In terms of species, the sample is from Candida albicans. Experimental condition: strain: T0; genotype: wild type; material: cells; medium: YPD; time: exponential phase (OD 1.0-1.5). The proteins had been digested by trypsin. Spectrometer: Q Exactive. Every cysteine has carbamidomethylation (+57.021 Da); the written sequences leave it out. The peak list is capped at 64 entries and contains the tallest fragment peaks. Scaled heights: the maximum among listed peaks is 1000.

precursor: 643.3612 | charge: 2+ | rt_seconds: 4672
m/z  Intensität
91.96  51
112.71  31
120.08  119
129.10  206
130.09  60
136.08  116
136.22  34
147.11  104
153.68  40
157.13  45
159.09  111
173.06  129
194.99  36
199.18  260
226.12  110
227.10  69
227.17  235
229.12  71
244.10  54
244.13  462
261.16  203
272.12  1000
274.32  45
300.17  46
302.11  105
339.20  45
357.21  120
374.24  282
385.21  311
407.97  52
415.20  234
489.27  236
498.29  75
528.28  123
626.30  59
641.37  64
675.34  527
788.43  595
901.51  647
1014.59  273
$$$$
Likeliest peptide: DGVIILWDLNK 0.99
Modified residues: none; Formula: C60H96N14O17; Theoretical neutral mass: 1284.7078 Da; Cleavages seen: 9 of 10; Organism: Candida albicans; Precursor neutral mass: 1284.708 Da
Fragment ions:
272.12: b3
901.51: y7
788.43: y6
675.34: y5
244.13: a3
385.21: b4
374.24: y3
1014.59: y8
199.18: internal-II-CO
489.27: y4
227.17: internal-II
415.20: internal-LWD
129.10: y1-H2O
261.16: y2
173.06: b2
528.28: internal-ILWD
357.21: y3-NH3
159.09: immonium W
302.11: internal-WD
147.11: y1
498.29: b5
229.12: internal-DL
130.09: y1-NH3
300.17: internal-LW